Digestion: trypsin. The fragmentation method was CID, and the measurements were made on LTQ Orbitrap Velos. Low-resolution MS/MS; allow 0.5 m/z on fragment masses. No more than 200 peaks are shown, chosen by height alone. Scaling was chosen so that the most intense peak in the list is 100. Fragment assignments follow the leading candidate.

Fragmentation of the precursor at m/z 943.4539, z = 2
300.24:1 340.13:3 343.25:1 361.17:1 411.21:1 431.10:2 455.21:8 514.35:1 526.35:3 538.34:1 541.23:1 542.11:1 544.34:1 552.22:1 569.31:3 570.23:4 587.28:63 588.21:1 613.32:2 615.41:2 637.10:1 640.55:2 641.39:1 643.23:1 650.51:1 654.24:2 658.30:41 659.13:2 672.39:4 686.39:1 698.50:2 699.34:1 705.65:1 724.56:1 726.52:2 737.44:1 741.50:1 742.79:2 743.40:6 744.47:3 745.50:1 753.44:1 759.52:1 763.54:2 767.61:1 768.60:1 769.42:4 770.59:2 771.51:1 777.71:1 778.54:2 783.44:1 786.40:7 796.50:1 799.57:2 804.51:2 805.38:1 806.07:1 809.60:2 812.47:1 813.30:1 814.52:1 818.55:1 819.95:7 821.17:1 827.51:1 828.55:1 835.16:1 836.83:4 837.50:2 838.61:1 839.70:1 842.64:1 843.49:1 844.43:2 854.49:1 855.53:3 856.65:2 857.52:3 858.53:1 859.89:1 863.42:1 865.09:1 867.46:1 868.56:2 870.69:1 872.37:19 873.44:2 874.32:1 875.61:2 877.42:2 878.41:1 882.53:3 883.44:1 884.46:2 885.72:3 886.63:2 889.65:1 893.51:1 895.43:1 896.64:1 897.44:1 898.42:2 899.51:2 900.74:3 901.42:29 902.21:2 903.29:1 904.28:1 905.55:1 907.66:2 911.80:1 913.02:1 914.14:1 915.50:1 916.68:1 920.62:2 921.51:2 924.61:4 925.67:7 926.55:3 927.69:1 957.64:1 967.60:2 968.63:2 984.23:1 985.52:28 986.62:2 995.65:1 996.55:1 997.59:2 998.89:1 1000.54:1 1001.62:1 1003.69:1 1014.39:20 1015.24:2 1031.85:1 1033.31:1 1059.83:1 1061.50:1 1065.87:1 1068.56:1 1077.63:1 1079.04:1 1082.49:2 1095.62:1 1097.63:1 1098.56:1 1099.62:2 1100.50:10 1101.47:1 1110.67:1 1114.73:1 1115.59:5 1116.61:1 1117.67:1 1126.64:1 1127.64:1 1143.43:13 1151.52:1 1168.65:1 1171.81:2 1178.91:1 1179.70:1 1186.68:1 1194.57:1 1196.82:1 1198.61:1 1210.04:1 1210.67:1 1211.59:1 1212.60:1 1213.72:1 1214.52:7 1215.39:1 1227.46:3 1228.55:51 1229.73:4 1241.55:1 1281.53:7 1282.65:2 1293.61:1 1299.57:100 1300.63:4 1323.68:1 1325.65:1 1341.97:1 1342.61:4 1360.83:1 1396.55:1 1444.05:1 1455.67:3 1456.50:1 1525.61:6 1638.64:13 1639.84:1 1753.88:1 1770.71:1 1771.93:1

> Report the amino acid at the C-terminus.
N, that is, asparagine.

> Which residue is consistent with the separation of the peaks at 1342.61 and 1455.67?
The residue matching the gap of 113.06 is leucine or isoleucine (L/I), residue mass 113.08.

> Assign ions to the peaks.
y5 (587.28), y6 +A (658.30), y7 +Q (786.40), y8 +D (901.42), y9 +L (1014.39), y10 +E (1143.43), y11 +A (1214.52), y12 +Q (1342.61), y13 +L (1455.67), b3 +IWM (431.10), b5 +LQ (672.39), b6 +A (743.40), b7 +E (872.37), b8 +L (985.52), b9 +D (1100.50), b10 +Q (1228.55), b11 +A (1299.57), b13 +PE (1525.61), b14 +I (1638.64), y5-H2O (569.31), y5-NH3 (570.23), y7-NH3 (769.42), b4-H2O (526.35), b5-H2O (654.24), b9-H2O (1082.49), b11-H2O (1281.53), y5 isotope (588.21), y6 isotope (659.13), b6 isotope (744.47), y7-NH3 isotope (770.59), b7 isotope (873.44), b8 isotope (986.62), y9 isotope (1015.24), b9 isotope (1101.47), y11 isotope (1215.39), b10 isotope (1229.73), b11-H2O isotope (1282.65), b11 isotope (1300.63), y13 isotope (1456.50), b14 isotope (1639.84)

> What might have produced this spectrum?
  IWMLQAELDQAPEIDN - 0.99

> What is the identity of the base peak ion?
It is b11 at m/z 1299.57: the first 11 residues (IWMLQAELDQA), charge 1+.

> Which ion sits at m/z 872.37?
The ion b7 accounts for m/z 872.37: the first 7 residues (IWMLQAE), charge 1+.

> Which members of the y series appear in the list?
y5, y6, y7, y8, y9, y10, y11, y12 and y13.